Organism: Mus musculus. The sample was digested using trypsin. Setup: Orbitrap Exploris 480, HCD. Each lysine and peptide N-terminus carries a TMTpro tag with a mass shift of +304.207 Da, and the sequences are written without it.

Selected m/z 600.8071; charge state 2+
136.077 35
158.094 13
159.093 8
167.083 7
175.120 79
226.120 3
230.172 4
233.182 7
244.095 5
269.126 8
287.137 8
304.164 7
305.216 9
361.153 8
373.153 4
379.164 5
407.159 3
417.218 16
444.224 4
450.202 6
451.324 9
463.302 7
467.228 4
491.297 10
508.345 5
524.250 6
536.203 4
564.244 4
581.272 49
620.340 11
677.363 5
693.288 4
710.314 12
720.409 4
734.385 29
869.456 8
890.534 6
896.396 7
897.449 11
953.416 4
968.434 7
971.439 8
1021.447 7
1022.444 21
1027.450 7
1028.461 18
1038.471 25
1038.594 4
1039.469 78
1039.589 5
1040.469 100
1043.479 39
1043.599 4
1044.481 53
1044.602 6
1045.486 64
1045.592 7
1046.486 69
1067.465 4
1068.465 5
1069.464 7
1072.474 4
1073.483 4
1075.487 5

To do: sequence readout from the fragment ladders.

Precursor m/z 600.8071 at 2+ works out to 1199.600 Da neutral mass.

In the y series, reading runs from the C-terminus and begins at water plus a proton (19.018):
y1 175.120: +156.102 = R
y2 304.164: +129.044 = E
y3 467.228: +163.064 = Y
y4 524.250: +57.022 = G
y5 581.272: +57.022 = G
y6 710.314: +129.042 = E
Step from the final y ion to the whole peptide (MH+): 490.29 = W with the terminal +304.21

b series, read from the N-terminus, starting from a proton (1.007):
b1 491.297: +490.290 = W with the terminal +304.21
b2 620.340: +129.043 = E
b3 677.363: +57.023 = G
b4 734.385: +57.022 = G
b5 897.449: +163.064 = Y
Last b ion to MH+ minus water: 285.15 = a gap that may be E + R, or V + W (this step gives no order)

We match the spectrum to WEGGYER, calculated mass 1199.590 Da.

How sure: very high
Fragment ions: 175.120 y1 | 581.272 y5 | 136.077 immonium Y | 734.385 b4 | 158.094 y1-NH3 | 710.314 y6 | 620.340 b2 | 897.449 b5 | 491.297 b1 | 305.216 tag ion | 869.456 a5 | 159.093 immonium W | 287.137 y2-NH3 | 304.164 y2 | 463.302 a1 | 524.250 y4 | 450.202 y3-NH3 | 677.363 b3 | 244.095 int(EGG) | 564.244 y5-NH3 | 693.288 y6-NH3 | 467.228 y3 | 407.159 int(EGGY)